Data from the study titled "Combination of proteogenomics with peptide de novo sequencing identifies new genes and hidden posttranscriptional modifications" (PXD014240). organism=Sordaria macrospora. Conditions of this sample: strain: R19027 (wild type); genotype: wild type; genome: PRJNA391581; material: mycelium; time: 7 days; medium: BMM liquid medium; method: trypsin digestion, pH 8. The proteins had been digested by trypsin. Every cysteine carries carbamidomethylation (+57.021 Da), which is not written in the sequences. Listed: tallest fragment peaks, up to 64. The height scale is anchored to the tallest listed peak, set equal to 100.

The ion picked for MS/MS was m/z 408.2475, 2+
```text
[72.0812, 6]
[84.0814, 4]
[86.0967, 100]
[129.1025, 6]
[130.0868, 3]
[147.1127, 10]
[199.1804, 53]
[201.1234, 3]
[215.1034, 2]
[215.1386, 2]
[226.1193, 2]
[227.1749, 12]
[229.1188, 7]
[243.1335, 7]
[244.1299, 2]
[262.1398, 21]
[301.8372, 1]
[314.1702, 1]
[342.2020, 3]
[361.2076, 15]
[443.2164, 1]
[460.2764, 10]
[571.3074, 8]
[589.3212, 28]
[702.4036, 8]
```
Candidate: LLEVVDK, probability 99%
Mods: none | Molecular formula: C37H66N8O12 | Calculated mass: 814.4800 Da | Error: +0.5 ppm | Intensity explained: 99% | Backbone bonds with an ion: 6 of 6 | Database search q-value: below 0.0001 | Protein: Peroxisomal hydratase-dehydrogenase-epimerase (SMACR_09269, A0A8S8ZHD1) | Neutral mass: 814.480 Da
Peaks accounted for: y1 +K at 147.1127; y2 +D at 262.1398; y3 +V at 361.2076; y4 +V at 460.2764; y5 +E at 589.3212; y6 +L at 702.4036; b2 +LL at 227.1749; y1-H2O at 129.1025; y1-NH3 at 130.0868; y2-H2O at 244.1299; y5-H2O at 571.3074; a2 at 199.1804; internal EV-CO at 201.1234; internal VD at 215.1034; internal LE-CO at 215.1386; internal EV at 229.1188; internal LE at 243.1335; internal VVD at 314.1702; internal LEV at 342.2020; internal EVVD at 443.2164; imm(V) at 72.0812; imm(K-NH3) at 84.0814; imm(L/I) at 86.0967